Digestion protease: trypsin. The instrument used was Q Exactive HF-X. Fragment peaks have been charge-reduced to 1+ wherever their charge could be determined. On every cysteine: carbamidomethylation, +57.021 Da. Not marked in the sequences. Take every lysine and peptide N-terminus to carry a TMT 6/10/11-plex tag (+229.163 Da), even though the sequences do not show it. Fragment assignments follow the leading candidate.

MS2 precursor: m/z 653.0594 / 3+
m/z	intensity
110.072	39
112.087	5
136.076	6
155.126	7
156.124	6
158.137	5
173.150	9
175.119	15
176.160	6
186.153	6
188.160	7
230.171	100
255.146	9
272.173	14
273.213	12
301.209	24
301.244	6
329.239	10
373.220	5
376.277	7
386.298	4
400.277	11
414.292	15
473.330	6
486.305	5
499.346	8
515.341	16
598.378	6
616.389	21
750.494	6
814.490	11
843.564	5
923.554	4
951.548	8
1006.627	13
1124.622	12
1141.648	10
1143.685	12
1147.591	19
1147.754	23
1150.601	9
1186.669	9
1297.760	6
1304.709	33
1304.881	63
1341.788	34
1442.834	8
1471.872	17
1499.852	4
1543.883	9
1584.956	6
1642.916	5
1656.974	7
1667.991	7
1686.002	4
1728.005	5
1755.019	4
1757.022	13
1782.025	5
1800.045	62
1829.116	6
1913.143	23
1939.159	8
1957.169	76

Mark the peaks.
175.119 (y1) | 272.173 (y2) | 373.220 (y3) | 486.305 (y4) | 843.564 (y5) | 1006.627 (y6) | 1143.685 (y7) | 1341.788 (y9) | 1442.834 (y10) | 1543.883 (y11) | 1656.974 (y12) | 301.209 (b1) | 414.292 (b2) | 515.341 (b3) | 616.389 (b4) | 814.490 (b6) | 951.548 (b7) | 1471.872 (b9) | 1584.956 (b10) | 1686.002 (b11) | 255.146 (y2-17) | 598.378 (b4-18) | 1667.991 (b11-18) | 273.213 (a1) | 386.298 (a2) | 923.554 (a7) | 1957.169 (precursor) | 110.072 (imm. H) | 112.087 (imm. R-17) | 136.076 (imm. Y) | 230.171 (tag ion)

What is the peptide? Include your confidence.
ALTTPTHYKLTPR
Probability: 0.99

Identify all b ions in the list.
b1, b2, b3, b4, b6, b7, b9, b10 and b11.

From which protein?
Nuclear pore complex protein Nup98-Nup96 (NUP98, P52948), residues 543 to 555.

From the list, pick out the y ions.
y1, y2, y3, y4, y5, y6, y7, y9, y10, y11 and y12.